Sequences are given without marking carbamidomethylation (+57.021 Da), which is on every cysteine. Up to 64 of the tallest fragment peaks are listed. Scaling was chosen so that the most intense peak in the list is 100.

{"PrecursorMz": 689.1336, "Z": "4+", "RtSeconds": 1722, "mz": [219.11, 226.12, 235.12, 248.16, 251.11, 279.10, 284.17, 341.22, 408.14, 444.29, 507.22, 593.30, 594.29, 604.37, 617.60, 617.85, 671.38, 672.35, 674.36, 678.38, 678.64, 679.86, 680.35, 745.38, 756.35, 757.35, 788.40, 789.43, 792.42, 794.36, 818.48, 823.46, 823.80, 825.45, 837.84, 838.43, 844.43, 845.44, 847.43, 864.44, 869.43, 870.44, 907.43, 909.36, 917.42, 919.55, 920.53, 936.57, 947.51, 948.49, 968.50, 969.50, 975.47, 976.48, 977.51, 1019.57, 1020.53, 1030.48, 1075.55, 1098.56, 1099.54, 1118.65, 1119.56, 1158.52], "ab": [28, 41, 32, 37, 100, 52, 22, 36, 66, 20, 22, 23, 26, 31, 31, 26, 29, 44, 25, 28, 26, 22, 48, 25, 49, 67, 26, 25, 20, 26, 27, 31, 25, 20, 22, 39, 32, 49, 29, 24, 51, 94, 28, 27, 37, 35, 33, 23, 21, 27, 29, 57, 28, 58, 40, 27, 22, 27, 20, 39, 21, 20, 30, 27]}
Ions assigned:
  248.16 y2 +TK
  604.37 y6
  818.48 y8 +TL
  919.55 y9 +T
  847.43 b8
  948.49 b9 +T
  968.50 b18++
  1075.55 b20++ +TL
  838.43 y16-NH3++
  226.12 b2-H2O
Hits:
- DKPHVNVGTIGHVDHGK[Carbamyl]TTLTAAITK - 0.30
Precursor neutral mass: 2752.505 Da

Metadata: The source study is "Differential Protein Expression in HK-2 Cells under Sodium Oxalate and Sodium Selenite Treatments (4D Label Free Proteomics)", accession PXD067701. The biological material was derived from Homo sapiens. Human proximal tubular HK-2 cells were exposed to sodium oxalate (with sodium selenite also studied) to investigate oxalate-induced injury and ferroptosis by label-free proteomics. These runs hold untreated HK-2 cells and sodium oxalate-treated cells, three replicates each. Sample details: strain: HK-2; material: cells. Digestion of the proteins employed trypsin. MS instrument: Q Exactive | fragmentation: HCD.